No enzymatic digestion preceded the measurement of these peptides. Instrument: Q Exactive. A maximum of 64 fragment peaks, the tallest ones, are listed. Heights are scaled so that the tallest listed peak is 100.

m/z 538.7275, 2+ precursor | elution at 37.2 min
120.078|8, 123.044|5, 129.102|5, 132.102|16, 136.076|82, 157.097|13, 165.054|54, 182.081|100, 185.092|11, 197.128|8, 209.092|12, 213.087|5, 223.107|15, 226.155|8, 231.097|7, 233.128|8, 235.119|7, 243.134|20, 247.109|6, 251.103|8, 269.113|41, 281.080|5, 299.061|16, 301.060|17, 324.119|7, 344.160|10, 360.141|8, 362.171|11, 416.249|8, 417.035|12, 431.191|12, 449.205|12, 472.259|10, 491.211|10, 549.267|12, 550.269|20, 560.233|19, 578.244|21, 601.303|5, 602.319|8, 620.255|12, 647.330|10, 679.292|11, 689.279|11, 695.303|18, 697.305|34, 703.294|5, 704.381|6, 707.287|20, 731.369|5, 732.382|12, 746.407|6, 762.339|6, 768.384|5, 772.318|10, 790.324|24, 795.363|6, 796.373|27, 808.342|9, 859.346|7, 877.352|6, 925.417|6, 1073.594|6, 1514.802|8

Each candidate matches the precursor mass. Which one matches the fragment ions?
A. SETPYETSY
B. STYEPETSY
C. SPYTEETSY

C.

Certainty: near certain
Peak identities:
136.076 → imm. Y
157.097 → a2
182.081 → y1
185.092 → b2
213.087 → int(TE-H2O)
231.097 → int(TE)
251.103 → y2-H2O
269.113 → y2
344.160 → int(PYT-H2O)
360.141 → int(TEE)
362.171 → int(PYT)
431.191 → b4-H2O
449.205 → b4
491.211 → int(PYTE)
560.233 → b5-H2O
578.244 → b5
620.255 → int(PYTEE)
679.292 → a6
689.279 → b6-H2O
707.287 → b6
790.324 → b7-H2O
808.342 → b7
877.352 → b8-H2O